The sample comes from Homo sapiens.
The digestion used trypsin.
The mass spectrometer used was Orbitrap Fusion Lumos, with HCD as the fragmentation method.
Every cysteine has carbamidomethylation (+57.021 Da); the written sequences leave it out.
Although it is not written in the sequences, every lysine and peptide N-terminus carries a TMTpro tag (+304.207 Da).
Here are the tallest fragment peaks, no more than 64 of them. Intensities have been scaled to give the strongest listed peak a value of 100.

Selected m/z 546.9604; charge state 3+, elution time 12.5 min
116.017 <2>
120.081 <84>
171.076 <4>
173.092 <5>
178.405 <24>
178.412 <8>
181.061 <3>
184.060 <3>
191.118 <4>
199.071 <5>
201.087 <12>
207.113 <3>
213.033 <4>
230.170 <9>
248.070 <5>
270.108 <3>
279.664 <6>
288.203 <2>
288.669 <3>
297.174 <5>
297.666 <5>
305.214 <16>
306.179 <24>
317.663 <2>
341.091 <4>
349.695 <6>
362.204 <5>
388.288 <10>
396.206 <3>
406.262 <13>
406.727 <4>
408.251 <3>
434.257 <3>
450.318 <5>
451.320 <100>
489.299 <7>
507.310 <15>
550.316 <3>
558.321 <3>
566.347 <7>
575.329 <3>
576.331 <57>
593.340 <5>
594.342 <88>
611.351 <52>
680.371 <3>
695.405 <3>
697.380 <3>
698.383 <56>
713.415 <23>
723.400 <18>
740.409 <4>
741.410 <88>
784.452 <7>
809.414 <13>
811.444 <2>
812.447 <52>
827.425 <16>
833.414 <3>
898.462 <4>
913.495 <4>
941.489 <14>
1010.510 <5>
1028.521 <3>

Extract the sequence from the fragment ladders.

Given a precursor m/z of 546.9604 and a charge of 3+, the neutral mass equals 1637.859 Da.

The y series is read from the C-terminus and starts from water plus a proton (19.018):
y1 451.320: +432.302 = K(+304.21)
y2 611.351: +160.031 = C(+57.02)
y3 698.383: +87.032 = S
y4 827.425: +129.042 = E
y5 898.462: +71.037 = A
Final y -> MH+: 740.40 = an open gap

Here is the b series, read from the N-terminus and starting from a proton (1.007):
b1 406.262: +405.255 = T with the terminal +304.21
b2 507.310: +101.048 = T
b3 594.342: +87.032 = S
b4 741.410: +147.068 = F
b5 812.447: +71.037 = A
b6 941.489: +129.042 = E
b7 1028.521: +87.032 = S
MH+ minus water minus the last b ion: 592.34 = a mass that would fit C(+57.02) + K(+304.21)

We match the spectrum to TTSFAESCK, calculated mass 1637.858 Da.

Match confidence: near certain
Annotated peaks:
- 120.081: F immonium
- 173.092: internal AE-CO
- 201.087: internal AE
- 248.070: internal SC
- 297.666: y2-NH3^2
- 305.214: tag ion
- 306.179: y2^2
- 349.695: y3^2
- 406.262: b1
- 451.320: y1
- 489.299: b2-H2O
- 507.310: b2
- 566.347: a3
- 576.331: b3-H2O
- 593.340: y2-H2O
- 594.342: b3
- 611.351: y2
- 680.371: y3-H2O
- 698.383: y3
- 713.415: a4
- 723.400: b4-H2O
- 741.410: b4
- 784.452: a5
- 809.414: y4-H2O
- 812.447: b5
- 827.425: y4
- 898.462: y5
- 913.495: a6
- 941.489: b6
- 1010.510: b7-H2O
- 1028.521: b7